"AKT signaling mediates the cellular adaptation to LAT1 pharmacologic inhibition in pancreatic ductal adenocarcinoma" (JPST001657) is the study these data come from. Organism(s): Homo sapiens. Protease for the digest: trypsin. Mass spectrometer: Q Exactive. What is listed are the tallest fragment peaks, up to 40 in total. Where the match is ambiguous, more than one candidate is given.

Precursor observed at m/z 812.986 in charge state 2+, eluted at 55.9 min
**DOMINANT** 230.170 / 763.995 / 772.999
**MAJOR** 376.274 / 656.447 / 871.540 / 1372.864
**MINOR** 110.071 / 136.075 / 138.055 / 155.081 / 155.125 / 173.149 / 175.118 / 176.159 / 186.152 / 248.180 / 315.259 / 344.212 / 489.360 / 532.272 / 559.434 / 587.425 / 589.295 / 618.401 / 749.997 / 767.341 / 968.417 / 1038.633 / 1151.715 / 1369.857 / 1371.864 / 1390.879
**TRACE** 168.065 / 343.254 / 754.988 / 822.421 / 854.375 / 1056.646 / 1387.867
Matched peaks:
y1 +K[+229.1629]	376.27
y2 +I	489.36
y3 +E	618.40
y6 +PGV	871.54
b1 +[+229.1629]-K[+229.1629]	587.43
b2-H3PO4	656.45
b6-H3PO4	1038.63
b7-H3PO4	1151.72
a1	559.43
parent-H3PO4(2+)	764.00
tag ion	230.17
Best candidate: [+229.1629]-K[+229.1629]S[+79.9663]PGVEIK[+229.1629]
Assignment confidence: 0.99
Elemental formula: C62[13C]12H129N13[15N]3O21P
Calculated monoisotopic mass: 1623.9569 Da
Bonds covered: 5 of 7
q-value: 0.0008
Source protein: BTB/POZ domain-containing protein KCTD3 (KCTD3, Q9Y597)
Position in protein: 710-717
Taxon: Homo sapiens
Observed mass: 1623.957 Da